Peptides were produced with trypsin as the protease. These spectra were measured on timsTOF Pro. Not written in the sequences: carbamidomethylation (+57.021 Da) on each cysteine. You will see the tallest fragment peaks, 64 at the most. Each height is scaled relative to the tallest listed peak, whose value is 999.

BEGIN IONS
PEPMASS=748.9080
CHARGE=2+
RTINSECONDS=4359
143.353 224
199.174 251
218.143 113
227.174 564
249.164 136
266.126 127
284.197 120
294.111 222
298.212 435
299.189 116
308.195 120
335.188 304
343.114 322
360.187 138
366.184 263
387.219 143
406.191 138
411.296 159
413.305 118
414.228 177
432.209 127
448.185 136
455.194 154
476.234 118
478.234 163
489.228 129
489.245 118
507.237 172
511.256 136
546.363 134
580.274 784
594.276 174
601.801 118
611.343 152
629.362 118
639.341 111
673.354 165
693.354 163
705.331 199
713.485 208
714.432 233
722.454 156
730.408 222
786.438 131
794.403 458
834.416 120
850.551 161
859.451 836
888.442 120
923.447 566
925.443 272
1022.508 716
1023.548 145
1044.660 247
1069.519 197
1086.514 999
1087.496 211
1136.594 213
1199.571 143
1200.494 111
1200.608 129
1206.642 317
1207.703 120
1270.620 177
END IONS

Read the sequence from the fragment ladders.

Taking the precursor at m/z 748.9080 with its charge of 2+, we get a neutral mass of 1495.801 Da.

y series (read from the C-terminus; start 19.018, water plus a proton):
y? 580.274: +561.256 = unidentified residues
y? 693.354: +113.080 = L/I
y? 794.403: +101.049 = T
y? 923.447: +129.044 = E
y? 1086.514: +163.067 = Y
y? 1270.620: +184.106 = a gap that could be A + L/I
Subtracting the last y ion from MH+: 226.19 = unidentified residues

b ions, from the N-terminus, starting at a proton (1.007):
b2 227.174: +226.167 = possibly L/I + L/I
b3 298.212: +71.038 = A
b4 411.296: +113.084 = L/I

Partial sequence: [gap 226.167]ALYETL[gap 561.256]. L stands for leucine or isoleucine, which have the same mass.

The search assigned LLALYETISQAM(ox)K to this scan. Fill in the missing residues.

LL weighs 226.168, for the gap of 226.167.
SQAM(ox)K weighs 561.258, for the gap of 561.256.
The peptide's calculated mass is 1495.796 Da.

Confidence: 99%
Peak annotations: y_5+ = 580.274, y_6+ = 693.354, y_7+ = 794.403, y_8+ = 923.447, y_9+ = 1086.514, y_11+ = 1270.620, b_2+ = 227.174, b_3+ = 298.212, b_4+ = 411.296, y_6-CH4SO+ = 629.362, y_7-CH4SO+ = 730.408, y_8-CH4SO+ = 859.451, y_9-CH4SO+ = 1022.508, b_7-H2O+ = 786.438